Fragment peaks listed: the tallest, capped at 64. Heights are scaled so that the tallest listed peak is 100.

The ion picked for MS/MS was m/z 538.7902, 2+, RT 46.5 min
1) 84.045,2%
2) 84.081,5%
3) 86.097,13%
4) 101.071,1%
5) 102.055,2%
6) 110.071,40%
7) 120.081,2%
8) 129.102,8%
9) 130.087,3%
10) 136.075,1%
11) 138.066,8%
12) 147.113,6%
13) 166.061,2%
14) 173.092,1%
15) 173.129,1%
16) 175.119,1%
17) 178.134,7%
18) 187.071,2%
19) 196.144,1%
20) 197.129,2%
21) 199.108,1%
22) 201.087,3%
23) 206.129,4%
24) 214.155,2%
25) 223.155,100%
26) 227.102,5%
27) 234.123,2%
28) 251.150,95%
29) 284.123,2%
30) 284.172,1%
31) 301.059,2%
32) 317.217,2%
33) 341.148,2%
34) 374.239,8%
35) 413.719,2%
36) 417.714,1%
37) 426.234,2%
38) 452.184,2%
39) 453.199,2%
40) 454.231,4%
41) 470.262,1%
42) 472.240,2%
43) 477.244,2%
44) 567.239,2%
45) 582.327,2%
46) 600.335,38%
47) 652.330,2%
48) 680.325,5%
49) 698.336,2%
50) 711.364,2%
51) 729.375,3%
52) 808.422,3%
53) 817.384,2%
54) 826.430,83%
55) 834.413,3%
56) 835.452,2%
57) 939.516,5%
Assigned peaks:
- y1, 147.11
- y3, 317.22
- y4, 374.24
- y6, 600.34
- y7, 729.38
- y8, 826.43
- y8^2, 413.72
- y9, 939.52
- y9^2, 470.26
- b2, 251.15
- b4, 477.24
- b8, 817.38
- y1-H2O, 129.10
- y1-NH3, 130.09
- y6-H2O, 582.33
- y7-H2O, 711.36
- y8-H2O, 808.42
- a2, 223.16
- internal-EG, 187.07
- internal-PE-CO, 199.11
- internal-PE, 227.10
- internal-PEG, 284.12
- internal-PEGG, 341.15
- internal-PEPE, 453.20
- internal-PEGGL, 454.23
- internal-PEPEGG, 567.24
- imm(E-H2O), 84.05
- imm(K-NH3), 84.08
- imm(L/I), 86.10
- imm(E), 102.06
- imm(H), 110.07
Peptide call: HLPEPEGGLK
P(correct): 0.99
PTMs: none; Formula: C48H77N13O15; Theoretical neutral mass: 1075.5662 Da; Intensity explained: 87%; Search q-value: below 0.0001; Taxon: Homo sapiens; Residues the ladder does not order: P5-E6

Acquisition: The study's record names Homo sapiens and Mus musculus. The peptides come from proteins digested with trypsin. The peptides were measured on Q Exactive.